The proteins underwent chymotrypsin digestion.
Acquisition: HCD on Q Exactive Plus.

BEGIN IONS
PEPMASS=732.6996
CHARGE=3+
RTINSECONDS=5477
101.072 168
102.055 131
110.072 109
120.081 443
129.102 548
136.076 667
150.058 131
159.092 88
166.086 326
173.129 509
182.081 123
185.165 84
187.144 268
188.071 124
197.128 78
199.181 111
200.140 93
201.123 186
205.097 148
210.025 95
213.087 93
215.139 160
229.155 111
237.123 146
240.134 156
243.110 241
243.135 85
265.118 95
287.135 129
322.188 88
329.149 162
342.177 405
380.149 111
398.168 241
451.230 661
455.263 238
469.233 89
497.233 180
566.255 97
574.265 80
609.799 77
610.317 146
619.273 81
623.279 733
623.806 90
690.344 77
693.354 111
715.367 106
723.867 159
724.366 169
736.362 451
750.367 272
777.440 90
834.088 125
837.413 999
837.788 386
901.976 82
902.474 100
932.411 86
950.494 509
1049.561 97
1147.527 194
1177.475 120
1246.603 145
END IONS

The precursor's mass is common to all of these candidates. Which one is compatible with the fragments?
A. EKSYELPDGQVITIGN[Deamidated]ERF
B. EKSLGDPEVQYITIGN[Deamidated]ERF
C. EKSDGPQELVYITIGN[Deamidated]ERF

Option A. The matched b and y ions number 15 for A, 10 for B and 10 for C.

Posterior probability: 99%
Annotated peaks:
* 837.413 = y7
* 623.279 = y5
* 136.076 = immonium Y
* 451.230 = y3
* 950.494 = y8
* 736.362 = y6
* 120.081 = immonium F
* 166.086 = y1
* 750.367 = b6
* 187.144 = int IT-CO
* 398.168 = int PDGQ
* 1147.527 = b10
* 497.233 = int PDGQV
* 724.366 = y13++ M+1
* 101.072 = immonium Q
* 215.139 = int IT
* 723.867 = y13++
* 240.134 = b2-H2O
* 610.317 = int PDGQVI
* 1246.603 = b11
* 102.055 = a1
* 566.255 = y4
* 1049.561 = y9
* 213.087 = int PD
* 623.806 = b11++
* 322.188 = y2
* 243.135 = int EL
* 619.273 = b5-H2O
* 574.265 = b10++
* 197.128 = int IT-H2O